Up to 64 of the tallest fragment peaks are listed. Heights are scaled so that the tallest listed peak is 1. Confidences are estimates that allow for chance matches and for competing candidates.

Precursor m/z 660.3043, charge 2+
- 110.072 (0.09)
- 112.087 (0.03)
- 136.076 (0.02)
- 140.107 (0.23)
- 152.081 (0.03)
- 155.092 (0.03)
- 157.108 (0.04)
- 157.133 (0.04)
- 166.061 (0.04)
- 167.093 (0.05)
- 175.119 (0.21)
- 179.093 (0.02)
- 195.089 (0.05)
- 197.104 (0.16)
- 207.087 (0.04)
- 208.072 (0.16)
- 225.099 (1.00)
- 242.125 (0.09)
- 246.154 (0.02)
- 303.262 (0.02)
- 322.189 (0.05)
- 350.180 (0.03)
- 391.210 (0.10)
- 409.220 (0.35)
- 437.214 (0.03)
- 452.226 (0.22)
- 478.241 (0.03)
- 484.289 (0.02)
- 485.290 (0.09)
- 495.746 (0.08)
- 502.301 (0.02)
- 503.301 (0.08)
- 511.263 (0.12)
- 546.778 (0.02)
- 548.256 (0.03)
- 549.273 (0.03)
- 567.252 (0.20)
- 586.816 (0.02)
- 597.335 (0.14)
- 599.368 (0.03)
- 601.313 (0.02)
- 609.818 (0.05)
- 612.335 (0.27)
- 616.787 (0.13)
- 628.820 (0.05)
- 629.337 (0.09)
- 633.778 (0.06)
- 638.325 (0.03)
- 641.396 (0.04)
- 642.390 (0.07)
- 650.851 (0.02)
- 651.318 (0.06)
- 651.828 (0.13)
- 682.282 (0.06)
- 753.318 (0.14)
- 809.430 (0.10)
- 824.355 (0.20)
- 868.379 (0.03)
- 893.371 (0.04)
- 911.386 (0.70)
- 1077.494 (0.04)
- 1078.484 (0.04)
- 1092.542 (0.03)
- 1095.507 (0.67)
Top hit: SHK[Propionyl]SAADDYNR
Est. probability: 90%
PTMs: propionylation on K3; Explained intensity: 65%; Bond coverage: 9 of 10; Protein match: Sorting nexin-6 (SNX6, Q9UNH7); Location: 237-247; Species: Homo sapiens; Precursor neutral mass: 1318.594 Da
Peaks accounted for:
175.119,y(1)
452.226,y(3)
567.252,y(4)
682.282,y(5)
753.318,y(6)
824.355,y(7)
911.386,y(8)
1095.507,y(9)
548.256,y(9)(2+)
616.787,y(10)(2+)
225.099,b(2)
409.220,b(3)
638.325,b(6)
868.379,b(8)
157.108,y(1)-18
893.371,y(8)-18
1077.494,y(9)-18
1078.484,y(9)-17
207.087,b(2)-18
391.210,b(3)-18
478.241,b(4)-18
549.273,b(5)-18
197.104,a(2)
322.189,HK[Propionyl] internal
110.072,immonium H
112.087,immonium R-17
136.076,immonium Y

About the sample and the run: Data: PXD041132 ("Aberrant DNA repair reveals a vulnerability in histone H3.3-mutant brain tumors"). The specimen is from Homo sapiens. Enzyme: trypsin. Which instrument and fragmentation? Q Exactive HF and HCD.